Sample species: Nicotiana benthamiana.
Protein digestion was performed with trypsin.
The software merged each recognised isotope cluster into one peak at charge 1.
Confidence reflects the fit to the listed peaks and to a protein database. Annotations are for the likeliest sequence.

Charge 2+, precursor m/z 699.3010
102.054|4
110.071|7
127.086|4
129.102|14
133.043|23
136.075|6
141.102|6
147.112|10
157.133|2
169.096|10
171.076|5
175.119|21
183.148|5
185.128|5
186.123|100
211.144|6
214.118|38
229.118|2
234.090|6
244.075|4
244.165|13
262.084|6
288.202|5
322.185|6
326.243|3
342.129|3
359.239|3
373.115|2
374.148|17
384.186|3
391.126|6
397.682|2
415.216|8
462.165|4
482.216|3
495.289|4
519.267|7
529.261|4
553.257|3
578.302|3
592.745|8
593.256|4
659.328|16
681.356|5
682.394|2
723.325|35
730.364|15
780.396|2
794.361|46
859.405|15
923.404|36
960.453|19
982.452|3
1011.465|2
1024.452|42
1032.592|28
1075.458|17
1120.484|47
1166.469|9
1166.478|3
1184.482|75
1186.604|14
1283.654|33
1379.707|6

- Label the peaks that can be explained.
  * 175.119 = y1
* 288.202 = y2
* 359.239 = y3
* 519.267 = y4
* 723.325 = y6
* 794.361 = y7
* 397.682 = y7^2+
* 923.404 = y8
* 1024.452 = y9
* 1184.482 = y10
* 592.745 = y10^2+
* 214.118 = b2
* 374.148 = b3
* 659.328 = y6-64
* 730.364 = y7-64
* 859.405 = y8-64
* 960.453 = y9-64
* 1120.484 = y10-64
* 1166.478 = y10-18
* 186.123 = a2
* 157.133 = internal-AI-28
* 185.128 = internal-AI
* 234.090 = internal-C[Carbamidomethyl]T-28
* 244.075 = internal-C[Carbamidomethyl]T-18
* 262.084 = internal-C[Carbamidomethyl]T
* 373.115 = internal-C[Carbamidomethyl]TE-18
* 391.126 = internal-C[Carbamidomethyl]TE
* 462.165 = internal-C[Carbamidomethyl]TEA
* 102.054 = Imm-E
* 133.043 = Imm-C(cam)

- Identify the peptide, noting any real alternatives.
  1. NVC[Carbamidomethyl]TEAGM[Oxidation]C[Carbamidomethyl]AIR (99%)